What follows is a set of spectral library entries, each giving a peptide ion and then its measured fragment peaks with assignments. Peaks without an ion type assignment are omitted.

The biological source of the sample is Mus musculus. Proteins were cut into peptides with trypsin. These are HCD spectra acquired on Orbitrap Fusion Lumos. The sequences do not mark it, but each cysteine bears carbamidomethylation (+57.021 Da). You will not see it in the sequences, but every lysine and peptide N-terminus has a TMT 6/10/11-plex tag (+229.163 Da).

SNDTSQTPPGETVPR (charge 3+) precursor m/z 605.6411
155.0812 : 3 = int PG
175.1187 : 4 = y1+
216.0976 : 4 = int SQ
230.1698 : 7 = intact tag
255.1449 : 8 = y2-NH3+
272.1715 : 10 = y2+
284.1240 : 4 = int PGE
317.2021 : 4 = b1+
371.2401 : 4 = y3+
378.2058 : 24 = y7++
381.1769 : 4 = int PPGE
385.1717 : 4 = int PGET
426.7322 : 36 = y8++
431.2449 : 10 = b2+
472.2876 : 14 = y4+
484.2398 : 4 = int PGETV
546.2721 : 58 = b3+
581.2927 : 5 = int PPGETV
601.3301 : 6 = y5+
619.3242 : 4 = a4+
629.3089 : 9 = b4-H2O+
647.3196 : 30 = b4+
658.3516 : 30 = y6+
706.3566 : 9 = a5+
716.3411 : 18 = b5-H2O+
734.3516 : 30 = b5+
738.3775 : 2 = y7-NH3+
755.4044 : 100 = y7+
834.4161 : 11 = a6+
835.4305 : 6 = y8-NH3+
844.3989 : 6 = b6-H2O+
852.4567 : 89 = y8+
862.4098 : 38 = b6+
935.4627 : 11 = a7+
945.4472 : 12 = b7-H2O+
953.5040 : 12 = y9+
963.4572 : 12 = b7+
Match confidence: 99%

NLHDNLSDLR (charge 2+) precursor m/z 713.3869
158.0924 : 3 = y1-NH3+
175.1189 : 21 = y1+
230.0771 : 2 = int DN
230.1701 : 19 = intact tag
253.0931 : 2 = int HD
271.1765 : 9 = y2-NH3+
288.2030 : 100 = y2+
316.2183 : 6 = a1+
344.2133 : 27 = b1+
403.2297 : 2 = y3+
412.2168 : 16 = b5++
429.3024 : 10 = a2+
457.2974 : 17 = b2+
468.7591 : 4 = b6++
480.2208 : 2 = int LHDN
490.2613 : 2 = y4+
503.2700 : 3 = b7-H2O++
560.7831 : 3 = b8-H2O++
561.2756 : 3 = b8-NH3++
566.3611 : 6 = a3+
569.7881 : 8 = b8++
594.3565 : 10 = b3+
603.3469 : 3 = y5+
700.3623 : 4 = y6-NH3+
704.3805 : 4 = parent-H2O++
704.8737 : 5 = parent-NH3++
709.3831 : 24 = b4+
717.3887 : 29 = y6+
795.4298 : 2 = a5+
823.4253 : 12 = b5+
832.4155 : 10 = y7+
908.5140 : 4 = a6+
936.5087 : 6 = b6+
969.4740 : 15 = y8+
1005.5297 : 2 = b7-H2O+
1023.5421 : 3 = b7+
1082.5577 : 9 = y9+
1120.5564 : 4 = b8-H2O+
1121.5411 : 6 = b8-NH3+
1138.5673 : 34 = b8+
Match confidence: 99%